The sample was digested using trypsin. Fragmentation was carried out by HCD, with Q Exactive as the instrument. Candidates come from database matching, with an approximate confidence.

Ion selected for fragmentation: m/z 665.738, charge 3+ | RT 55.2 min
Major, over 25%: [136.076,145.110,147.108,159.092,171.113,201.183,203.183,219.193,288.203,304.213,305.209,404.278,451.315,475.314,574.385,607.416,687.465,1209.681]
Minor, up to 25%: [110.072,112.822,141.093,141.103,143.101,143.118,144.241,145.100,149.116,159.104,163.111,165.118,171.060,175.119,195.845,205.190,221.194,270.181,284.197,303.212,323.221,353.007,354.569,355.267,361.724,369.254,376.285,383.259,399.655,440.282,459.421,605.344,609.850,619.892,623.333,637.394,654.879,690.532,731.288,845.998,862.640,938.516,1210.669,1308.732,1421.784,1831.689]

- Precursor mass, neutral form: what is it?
  1994.192 Da, obtained as 3 × (m/z − 1.00728).

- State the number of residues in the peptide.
  13 residues in total.

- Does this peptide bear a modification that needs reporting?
  Yes, this peptide has an iTRAQ 8-plex tag on the N-terminus and an iTRAQ 8-plex tag on K12.

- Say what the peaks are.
  - 175.119: y1
- 270.181: internal-LVG
- 284.197: internal-AVL
- 304.213: y2^2+
- 305.209: tag ion
- 361.724: y3^2+
- 376.285: a1
- 404.278: b1
- 475.314: b2
- 574.385: b3
- 605.344: y8^2+
- 607.416: y2
- 654.879: y9^2+
- 687.465: b4
- 938.516: y5
- 1209.681: y8
- 1308.732: y9

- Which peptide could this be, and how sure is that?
  [iTRAQ8plex]-VAVLVGTITDDK[iTRAQ8plex]R
Estimated confidence: secure, 99%
Alternative assignments: n/a

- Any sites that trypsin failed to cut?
  1, C-terminal to K12.

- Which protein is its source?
  Large ribosomal subunit protein uL15/eL18 domain-containing protein (PCOR1329_LOCUS56348, A0ABN9VDK4, Prorocentrum cordatum), residues 77 to 89.

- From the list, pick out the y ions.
  y1, y2, y3, y5, y8 and y9.